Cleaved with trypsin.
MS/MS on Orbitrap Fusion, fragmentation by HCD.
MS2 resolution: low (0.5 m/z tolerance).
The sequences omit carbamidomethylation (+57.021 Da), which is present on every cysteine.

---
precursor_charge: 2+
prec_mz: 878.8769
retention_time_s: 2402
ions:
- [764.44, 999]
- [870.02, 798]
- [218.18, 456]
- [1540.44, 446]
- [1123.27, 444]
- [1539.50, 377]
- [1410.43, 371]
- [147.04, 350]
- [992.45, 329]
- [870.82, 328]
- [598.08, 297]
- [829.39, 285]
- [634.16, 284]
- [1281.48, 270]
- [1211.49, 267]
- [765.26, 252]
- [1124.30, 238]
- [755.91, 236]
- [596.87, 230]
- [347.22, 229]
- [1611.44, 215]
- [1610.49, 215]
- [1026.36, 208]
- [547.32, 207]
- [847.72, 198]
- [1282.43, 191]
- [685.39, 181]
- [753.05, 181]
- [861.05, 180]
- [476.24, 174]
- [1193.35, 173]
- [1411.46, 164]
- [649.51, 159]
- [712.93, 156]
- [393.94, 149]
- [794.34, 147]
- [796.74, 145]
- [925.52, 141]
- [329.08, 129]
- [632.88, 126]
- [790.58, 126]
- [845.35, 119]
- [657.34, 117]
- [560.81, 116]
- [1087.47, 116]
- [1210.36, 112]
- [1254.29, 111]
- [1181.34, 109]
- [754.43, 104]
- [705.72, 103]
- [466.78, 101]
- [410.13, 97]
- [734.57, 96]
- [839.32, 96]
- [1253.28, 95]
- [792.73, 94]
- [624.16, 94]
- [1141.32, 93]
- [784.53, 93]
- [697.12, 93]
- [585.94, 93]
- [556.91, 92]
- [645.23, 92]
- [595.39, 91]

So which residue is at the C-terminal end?
K, lysine.

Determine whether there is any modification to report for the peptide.
None to report.

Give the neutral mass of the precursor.
The neutral mass is 1755.739 Da, from (m/z − 1.00728) × 2.

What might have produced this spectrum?
- NDTERDNFMSAEEAK 99%

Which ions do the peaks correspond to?
y1 at 147.04 | y2 at 218.18 | y3-H2O at 329.08 | y3 at 347.22 | y4 at 476.24 | y5 at 547.32 | b5-H2O at 598.08 | y6 at 634.16 | y11^2 at 649.51 | y13^2 at 764.44 | b7 at 845.35 | precursor-H2O^2 at 870.02 | b8 at 992.45 | y9 at 1026.36 | b9 at 1123.27 | b9+i at 1124.30 | y10 at 1141.32 | b10-NH3 at 1193.35 | b10 at 1210.36 | b11 at 1281.48 | b11+i at 1282.43 | b12 at 1410.43 | b12+i at 1411.46 | b13 at 1539.50 | b13+i at 1540.44 | b14 at 1610.49 | b14+i at 1611.44

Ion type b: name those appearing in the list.
b7, b8, b9, b10, b11, b12, b13 and b14.

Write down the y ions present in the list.
y1, y2, y3, y4, y5, y6, y9, y10, y11 and y13.

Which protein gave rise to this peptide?
ATP-dependent Clp protease proteolytic subunit (clpP, D6GU57), residues 169 to 183.

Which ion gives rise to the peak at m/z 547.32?
The annotation at m/z 547.32 is y5, which stands for the last 5 residues (AEEAK), charge 1+.